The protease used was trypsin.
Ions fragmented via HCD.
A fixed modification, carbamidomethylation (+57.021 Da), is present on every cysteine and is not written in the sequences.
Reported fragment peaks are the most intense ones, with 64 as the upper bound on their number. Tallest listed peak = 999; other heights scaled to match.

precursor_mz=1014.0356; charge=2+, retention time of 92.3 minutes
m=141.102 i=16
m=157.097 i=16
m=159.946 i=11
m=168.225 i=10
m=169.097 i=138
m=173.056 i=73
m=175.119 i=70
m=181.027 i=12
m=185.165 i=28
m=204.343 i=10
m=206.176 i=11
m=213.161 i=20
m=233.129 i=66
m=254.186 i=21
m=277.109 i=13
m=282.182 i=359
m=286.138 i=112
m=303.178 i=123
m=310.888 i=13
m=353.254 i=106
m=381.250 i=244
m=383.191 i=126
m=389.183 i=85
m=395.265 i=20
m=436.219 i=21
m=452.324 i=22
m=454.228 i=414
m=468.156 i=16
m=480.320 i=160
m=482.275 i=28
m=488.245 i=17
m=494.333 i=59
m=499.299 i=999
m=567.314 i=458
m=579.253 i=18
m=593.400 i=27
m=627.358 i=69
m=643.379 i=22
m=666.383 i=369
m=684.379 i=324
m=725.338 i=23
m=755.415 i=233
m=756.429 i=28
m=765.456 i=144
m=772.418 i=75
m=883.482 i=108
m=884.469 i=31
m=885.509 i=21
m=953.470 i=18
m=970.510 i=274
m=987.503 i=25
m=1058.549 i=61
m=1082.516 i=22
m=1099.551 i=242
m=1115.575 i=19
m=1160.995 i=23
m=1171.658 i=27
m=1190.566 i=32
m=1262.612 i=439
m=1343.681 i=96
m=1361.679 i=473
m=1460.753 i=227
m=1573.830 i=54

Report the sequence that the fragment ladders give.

With m/z 1014.0356 and charge 2+, the precursor has a neutral mass of 2026.057 Da.

y ions read from the C-terminal end; the starting point is water plus a proton (19.018):
y1 175.119: +156.101 = R
y2 303.178: +128.059 = Q
y4 499.299: +196.121 = a gap that could be P + V
y5 627.358: +128.059 = Q
y6 684.379: +57.021 = G
y7 755.415: +71.036 = A
y8 883.482: +128.067 = Q
y9 970.510: +87.028 = S
y10 1099.551: +129.041 = E
y11 1262.612: +163.061 = Y
y12 1361.679: +99.067 = V
y13 1460.753: +99.074 = V
y14 1573.830: +113.077 = L/I
Whole peptide (MH+) minus the last y ion: 453.23 = an unassigned stretch

The b ions, taken from the N-terminus, build up from a proton (1.007):
b(n) 173.056: +172.049 = a gap that could be D + G
b(n) 286.138: +113.082 = L/I
b(n) 383.191: +97.053 = P
b(n) 454.228: +71.037 = A
b(n) 567.314: +113.086 = L/I
b(n) 666.383: +99.069 = V
b(n) 765.456: +99.073 = V
b(n) 1343.681: +578.225 = an unassigned stretch

These singly charged ions give only part of the sequence: [gap 172.049]LPALVVYESQAGQ[gap 196.121]QR. L = Leu or Ile.

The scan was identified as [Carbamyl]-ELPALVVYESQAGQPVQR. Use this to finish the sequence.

[Carbamyl]-E weighs 172.048, for the gap of 172.049.
PV weighs 196.121, for the gap of 196.121.
Whole peptide: calculated 2026.048 Da, measured 2026.057.

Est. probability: 99%
Fragment ions: 141.102 [internal PA-CO] | 169.097 [internal PA] | 173.056 [b1] | 175.119 [y1] | 185.165 [internal LV-CO] | 213.161 [internal LV] | 282.182 [internal LPA] | 286.138 [b2] | 303.178 [y2] | 381.250 [internal PALV] | 383.191 [b3] | 395.265 [internal LPAL] | 436.219 [b4-H2O] | 454.228 [b4] | 480.320 [internal PALVV] | 482.275 [y4-NH3] | 499.299 [y4] | 567.314 [b5] | 627.358 [y5] | 643.379 [internal PALVVY] | 666.383 [b6] | 684.379 [y6] | 755.415 [y7] | 765.456 [b7] | 883.482 [y8] | 953.470 [y9-NH3] | 970.510 [y9] | 1082.516 [y10-NH3] | 1099.551 [y10] | 1262.612 [y11] | 1343.681 [b12] | 1361.679 [y12] | 1460.753 [y13] | 1573.830 [y14]